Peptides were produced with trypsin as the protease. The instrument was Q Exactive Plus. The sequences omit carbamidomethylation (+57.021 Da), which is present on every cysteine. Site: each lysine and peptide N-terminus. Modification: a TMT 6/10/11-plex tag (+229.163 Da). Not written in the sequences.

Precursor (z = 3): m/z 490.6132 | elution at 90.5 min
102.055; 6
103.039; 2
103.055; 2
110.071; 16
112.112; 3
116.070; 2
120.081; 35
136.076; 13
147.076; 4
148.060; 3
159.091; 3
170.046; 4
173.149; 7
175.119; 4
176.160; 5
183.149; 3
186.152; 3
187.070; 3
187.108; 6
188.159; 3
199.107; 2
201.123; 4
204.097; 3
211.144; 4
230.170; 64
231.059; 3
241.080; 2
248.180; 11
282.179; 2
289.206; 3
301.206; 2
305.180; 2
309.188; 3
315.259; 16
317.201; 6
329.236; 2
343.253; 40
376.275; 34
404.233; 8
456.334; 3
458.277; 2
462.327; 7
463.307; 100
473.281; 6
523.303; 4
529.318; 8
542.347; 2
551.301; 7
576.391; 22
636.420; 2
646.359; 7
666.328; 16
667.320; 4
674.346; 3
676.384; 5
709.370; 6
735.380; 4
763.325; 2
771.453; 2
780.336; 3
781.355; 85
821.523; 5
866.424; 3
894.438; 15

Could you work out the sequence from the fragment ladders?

For precursor m/z 490.6132 and charge 3+: neutral mass 1468.818 Da.

y ladder (C-terminus first), start = water + proton (19.018):
y1 376.275: +357.257 = K(+229.16)
y2 463.307: +87.032 = S
y3 576.391: +113.084 = L/I
From the final y ion to the full peptide (MH+): 893.43 = a gap that this step does not resolve

b-ion series, N-terminus onward, starting at 1.007 (a proton):
b1 317.201: +316.194 = S with the terminal +229.16
b2 404.233: +87.032 = S
b3 551.301: +147.068 = F
b4 666.328: +115.027 = D
b5 781.355: +115.027 = D
b6 894.438: +113.083 = L/I
Last b ion to MH+ minus water: 557.38 = a gap that this step does not resolve

The matched peptide is SSFDDLISK, calculated mass 1468.818 Da. Caveat: nothing in these steps tells L from I.

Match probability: 99%
Ions assigned: 120.081 = immonium F, 201.123 = int(IS), 230.170 = intact tag, 231.059 = int(DD), 289.206 = a1, 317.201 = b1, 376.275 = y1, 404.233 = b2, 463.307 = y2, 523.303 = a3, 551.301 = b3, 576.391 = y3, 666.328 = b4, 781.355 = b5, 894.438 = b6